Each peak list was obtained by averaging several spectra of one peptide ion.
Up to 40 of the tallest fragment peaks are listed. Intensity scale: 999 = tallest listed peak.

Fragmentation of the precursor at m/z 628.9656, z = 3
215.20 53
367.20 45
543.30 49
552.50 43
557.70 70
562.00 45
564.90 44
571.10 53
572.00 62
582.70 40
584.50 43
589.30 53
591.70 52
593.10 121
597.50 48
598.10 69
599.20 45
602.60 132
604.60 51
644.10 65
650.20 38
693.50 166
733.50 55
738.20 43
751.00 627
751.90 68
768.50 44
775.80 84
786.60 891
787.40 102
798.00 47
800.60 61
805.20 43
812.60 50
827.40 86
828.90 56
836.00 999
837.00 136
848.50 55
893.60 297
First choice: VDVADVTTHVDEDLDNK [near certain]
Chemical formula: C78H125N21O33; Calculated monoisotopic mass: 1883.8749 Da; Backbone bonds with an ion: 10 of 16; From protein: Transcription factor iws1 (iws1, O42964)
Ion assignments: 604.60 = y5, 733.50 = y6, 848.50 = y7, 593.10 = y10++, 644.10 = y11++, 693.50 = y12++, 751.00 = y13++, 786.60 = y14++, 836.00 = y15++, 893.60 = y16++, 215.20 = b2

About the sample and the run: Taxon: Schizosaccharomyces pombe. Dissociation method: CID. Fragment masses are of low resolution, good to about 0.5 m/z.